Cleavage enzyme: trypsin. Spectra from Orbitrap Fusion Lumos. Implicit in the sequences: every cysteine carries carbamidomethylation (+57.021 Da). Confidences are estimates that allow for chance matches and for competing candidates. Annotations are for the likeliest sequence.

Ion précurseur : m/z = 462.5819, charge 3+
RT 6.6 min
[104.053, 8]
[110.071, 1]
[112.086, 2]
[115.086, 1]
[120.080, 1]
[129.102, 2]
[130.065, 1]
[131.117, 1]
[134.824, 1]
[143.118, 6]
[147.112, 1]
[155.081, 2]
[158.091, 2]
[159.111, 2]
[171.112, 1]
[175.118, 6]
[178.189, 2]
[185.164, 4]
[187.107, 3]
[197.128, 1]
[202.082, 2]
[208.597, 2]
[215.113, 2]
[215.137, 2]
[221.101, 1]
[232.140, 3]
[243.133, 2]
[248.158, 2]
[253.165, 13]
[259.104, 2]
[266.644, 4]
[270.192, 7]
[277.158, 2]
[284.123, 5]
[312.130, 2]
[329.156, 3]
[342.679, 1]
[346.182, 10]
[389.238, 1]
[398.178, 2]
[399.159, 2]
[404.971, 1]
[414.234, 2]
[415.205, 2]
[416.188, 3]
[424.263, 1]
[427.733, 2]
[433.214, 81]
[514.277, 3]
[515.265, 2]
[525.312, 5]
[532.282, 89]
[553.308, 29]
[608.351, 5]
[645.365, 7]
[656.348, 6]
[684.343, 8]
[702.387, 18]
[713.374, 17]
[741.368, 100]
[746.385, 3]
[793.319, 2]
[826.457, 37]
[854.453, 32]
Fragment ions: 104.053 [M immonium]; 112.086 [R-NH3 immonium]; 143.118 [internal GI-CO]; 155.081 [internal PG]; 158.091 [y1-NH3+]; 159.111 [internal VS-CO]; 171.112 [internal GI]; 175.118 [y1+]; 187.107 [internal VS]; 202.082 [internal SN]; 208.597 [y4-NH3++]; 215.113 [y2-NH3+]; 232.140 [y2+]; 253.165 [b2-NH3+]; 259.104 [internal SNG]; 266.644 [y5++]; 270.192 [b2+]; 277.158 [b5++]; 284.123 [internal PGE]; 329.156 [y3-NH3+]; 342.679 [b6++]; 346.182 [y3+]; 414.234 [internal IVSN]; 415.205 [y4-H2O+]; 416.188 [y4-NH3+]; 424.263 [b4+]; 427.733 [b8++]; 433.214 [y4+]; 514.277 [y5-H2O+]; 525.312 [a5+]; 532.282 [y5+]; 553.308 [b5+]; 645.365 [y6+]; 656.348 [a6+]; 684.343 [b6+]; 702.387 [y7+]; 713.374 [a7+]; 741.368 [b7+]; 826.457 [a8+]; 854.453 [b8+]
ID: LRPGEMGIVSNGR
Confidence: 99%
Modifications: none
Formula: C57H100N20O18S
Explained intensity: 92%
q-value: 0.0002
Precursor neutral mass: 1384.724 Da